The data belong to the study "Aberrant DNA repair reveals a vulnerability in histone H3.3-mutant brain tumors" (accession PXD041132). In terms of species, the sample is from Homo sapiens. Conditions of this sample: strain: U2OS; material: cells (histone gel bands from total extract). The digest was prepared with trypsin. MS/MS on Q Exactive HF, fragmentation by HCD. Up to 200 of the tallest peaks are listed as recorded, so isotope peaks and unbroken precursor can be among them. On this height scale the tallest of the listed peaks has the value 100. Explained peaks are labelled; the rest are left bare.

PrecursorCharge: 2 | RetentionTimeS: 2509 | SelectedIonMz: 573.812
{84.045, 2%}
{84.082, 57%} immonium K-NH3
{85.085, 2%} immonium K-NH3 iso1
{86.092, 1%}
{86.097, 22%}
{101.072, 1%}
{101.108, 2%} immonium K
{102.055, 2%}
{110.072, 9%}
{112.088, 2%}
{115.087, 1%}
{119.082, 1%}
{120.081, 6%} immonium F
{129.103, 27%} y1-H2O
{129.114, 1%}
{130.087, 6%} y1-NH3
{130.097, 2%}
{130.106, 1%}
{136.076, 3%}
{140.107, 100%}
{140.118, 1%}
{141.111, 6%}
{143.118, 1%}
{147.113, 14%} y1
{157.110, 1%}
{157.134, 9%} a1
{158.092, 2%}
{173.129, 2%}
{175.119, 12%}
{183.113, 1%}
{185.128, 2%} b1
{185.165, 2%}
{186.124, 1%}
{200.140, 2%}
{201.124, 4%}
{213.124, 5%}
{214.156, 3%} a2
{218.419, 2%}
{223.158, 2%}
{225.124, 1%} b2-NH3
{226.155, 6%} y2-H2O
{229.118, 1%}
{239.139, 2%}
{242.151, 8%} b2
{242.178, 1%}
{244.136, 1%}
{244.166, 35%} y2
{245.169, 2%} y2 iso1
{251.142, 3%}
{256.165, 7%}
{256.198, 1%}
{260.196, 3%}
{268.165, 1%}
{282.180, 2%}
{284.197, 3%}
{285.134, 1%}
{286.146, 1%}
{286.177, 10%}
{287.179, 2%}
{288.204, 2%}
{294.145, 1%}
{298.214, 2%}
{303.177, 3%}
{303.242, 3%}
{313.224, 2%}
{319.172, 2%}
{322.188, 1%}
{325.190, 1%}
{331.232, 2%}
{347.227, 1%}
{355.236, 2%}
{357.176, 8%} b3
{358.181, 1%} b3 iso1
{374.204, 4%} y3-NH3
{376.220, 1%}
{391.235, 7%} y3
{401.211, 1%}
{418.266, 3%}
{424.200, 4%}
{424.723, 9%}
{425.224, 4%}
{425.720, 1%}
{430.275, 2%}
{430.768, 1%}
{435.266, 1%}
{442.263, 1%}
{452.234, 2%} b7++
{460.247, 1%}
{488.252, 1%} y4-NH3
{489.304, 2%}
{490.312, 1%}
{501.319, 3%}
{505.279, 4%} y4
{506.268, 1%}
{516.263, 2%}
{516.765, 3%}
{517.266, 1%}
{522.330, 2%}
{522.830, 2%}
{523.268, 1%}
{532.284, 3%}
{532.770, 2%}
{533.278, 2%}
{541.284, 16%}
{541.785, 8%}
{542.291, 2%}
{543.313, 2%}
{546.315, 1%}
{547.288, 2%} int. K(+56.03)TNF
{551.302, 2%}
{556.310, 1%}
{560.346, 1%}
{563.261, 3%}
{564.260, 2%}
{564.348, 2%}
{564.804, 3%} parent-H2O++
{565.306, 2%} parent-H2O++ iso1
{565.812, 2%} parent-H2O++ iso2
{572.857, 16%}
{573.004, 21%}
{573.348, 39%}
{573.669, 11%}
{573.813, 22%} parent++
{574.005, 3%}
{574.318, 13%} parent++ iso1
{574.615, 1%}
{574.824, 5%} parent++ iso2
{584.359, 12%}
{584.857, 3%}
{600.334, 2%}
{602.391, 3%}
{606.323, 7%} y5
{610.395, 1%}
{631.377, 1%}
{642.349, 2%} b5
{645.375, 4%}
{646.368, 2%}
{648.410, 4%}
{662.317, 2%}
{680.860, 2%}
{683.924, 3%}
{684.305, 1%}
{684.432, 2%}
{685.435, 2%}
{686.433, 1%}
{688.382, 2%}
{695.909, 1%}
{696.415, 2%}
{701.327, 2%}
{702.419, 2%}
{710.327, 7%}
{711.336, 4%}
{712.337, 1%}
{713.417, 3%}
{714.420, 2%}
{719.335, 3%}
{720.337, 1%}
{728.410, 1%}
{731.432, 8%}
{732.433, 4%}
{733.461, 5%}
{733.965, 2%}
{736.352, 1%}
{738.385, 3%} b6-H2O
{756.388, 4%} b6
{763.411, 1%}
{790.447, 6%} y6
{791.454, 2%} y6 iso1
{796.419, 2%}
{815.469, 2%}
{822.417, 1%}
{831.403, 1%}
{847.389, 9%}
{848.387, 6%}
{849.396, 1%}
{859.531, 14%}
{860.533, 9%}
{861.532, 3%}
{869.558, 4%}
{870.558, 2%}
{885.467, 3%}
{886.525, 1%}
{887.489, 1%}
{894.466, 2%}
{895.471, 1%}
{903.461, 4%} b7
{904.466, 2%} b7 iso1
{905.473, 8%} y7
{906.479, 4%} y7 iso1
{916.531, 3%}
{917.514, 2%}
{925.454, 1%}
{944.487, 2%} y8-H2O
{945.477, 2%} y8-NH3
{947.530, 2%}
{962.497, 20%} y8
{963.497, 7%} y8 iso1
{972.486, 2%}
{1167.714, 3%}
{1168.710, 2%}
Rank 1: (+56.03)-KGDK(+56.03)TNFPK - 0.50; or K(+56.03)GDK(+56.03)TNFPK - 0.40
The doubt is over which residue is modified.
Observed mass: 1145.609 Da